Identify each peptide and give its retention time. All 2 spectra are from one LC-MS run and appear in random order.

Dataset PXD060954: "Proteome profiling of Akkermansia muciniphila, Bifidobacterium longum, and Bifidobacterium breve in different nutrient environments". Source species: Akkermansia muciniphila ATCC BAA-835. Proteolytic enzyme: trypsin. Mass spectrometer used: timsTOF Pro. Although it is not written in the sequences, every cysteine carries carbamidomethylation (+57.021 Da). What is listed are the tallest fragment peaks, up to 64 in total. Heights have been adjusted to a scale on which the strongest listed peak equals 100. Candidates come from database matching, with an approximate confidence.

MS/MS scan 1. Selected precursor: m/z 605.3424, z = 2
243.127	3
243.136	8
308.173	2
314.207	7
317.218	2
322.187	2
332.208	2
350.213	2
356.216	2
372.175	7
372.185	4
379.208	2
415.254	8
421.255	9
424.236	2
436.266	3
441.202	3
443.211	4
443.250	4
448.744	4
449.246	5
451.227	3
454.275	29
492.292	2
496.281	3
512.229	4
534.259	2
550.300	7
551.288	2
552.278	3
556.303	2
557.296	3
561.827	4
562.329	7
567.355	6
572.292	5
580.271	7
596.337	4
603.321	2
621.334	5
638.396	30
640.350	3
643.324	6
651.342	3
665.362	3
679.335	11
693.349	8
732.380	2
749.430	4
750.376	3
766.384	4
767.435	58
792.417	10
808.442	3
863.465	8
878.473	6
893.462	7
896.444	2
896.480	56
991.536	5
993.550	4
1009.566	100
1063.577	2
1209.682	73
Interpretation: SILEEAIHVAK, firm, 99%
Explained peaks:
- 317.22: y(3) +VAK
- 454.28: y(4) +H
- 567.36: y(5) +I
- 638.40: y(6) +A
- 767.44: y(7) +E
- 896.48: y(8) +E
- 448.74: y(8) 2+
- 1009.57: y(9) +L
- 561.83: y(10) 2+ +I
- 314.21: b(3) +SIL
- 443.25: b(4) +E
- 572.29: b(5) +E
- 643.32: b(6) +A
- 893.46: b(8) +IH
- 1063.58: b(10) +VA
- 436.27: y(4)-H2O
- 749.43: y(7)-H2O
- 878.47: y(8)-H2O
- 496.28: y(9)-H2O 2+
- 415.25: a(4)
- 596.34: p-H2O 2+
- 1209.68: p
- 308.17: internal HVA
- 322.19: internal AIH
- 356.22: internal ILE
- 372.18: internal LEE
- 421.26: internal AIHV
- 443.21: internal LEEA
- 451.23: internal EAIH
tR = 17.1 min

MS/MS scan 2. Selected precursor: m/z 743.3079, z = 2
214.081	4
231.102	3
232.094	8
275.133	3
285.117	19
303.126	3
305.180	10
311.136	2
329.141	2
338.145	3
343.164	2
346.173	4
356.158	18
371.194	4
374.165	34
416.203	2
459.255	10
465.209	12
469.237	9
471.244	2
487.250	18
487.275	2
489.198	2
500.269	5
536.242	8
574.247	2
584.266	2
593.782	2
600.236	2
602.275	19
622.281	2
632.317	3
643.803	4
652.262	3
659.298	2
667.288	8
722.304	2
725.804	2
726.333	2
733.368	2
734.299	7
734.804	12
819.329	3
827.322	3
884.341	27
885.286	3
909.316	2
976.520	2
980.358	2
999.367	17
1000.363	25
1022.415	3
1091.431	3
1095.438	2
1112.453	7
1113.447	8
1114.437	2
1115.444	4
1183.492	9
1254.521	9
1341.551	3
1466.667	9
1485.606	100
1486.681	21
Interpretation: SGSAALDGCMACTGK, firm, 99%
Explained peaks:
- 305.18: y(3) +TGK
- 465.21: y(4) +C
- 536.24: y(5) +A
- 667.29: y(6) +M
- 827.32: y(7) +C
- 884.34: y(8) +G
- 999.37: y(9) +D
- 1112.45: y(10) +L
- 1183.49: y(11) +A
- 1254.52: y(12) +A
- 1341.55: y(13) +S
- 232.09: b(3) +SGS
- 303.13: b(4) +A
- 374.17: b(5) +A
- 487.25: b(6) +L
- 602.28: b(7) +D
- 659.30: b(8) +G
- 819.33: b(9) +C
- 1095.44: y(10)-NH3
- 214.08: b(3)-H2O
- 285.12: b(4)-H2O
- 356.16: b(5)-H2O
- 469.24: b(6)-H2O
- 584.27: b(7)-H2O
- 275.13: a(4)
- 346.17: a(5)
- 459.26: a(6)
- 734.30: p-H2O 2+
- 734.80: p-NH3 2+
- 1485.61: p
- 371.19: internal AALD
- 1113.45: y(10) isotope
tR = 10.8 min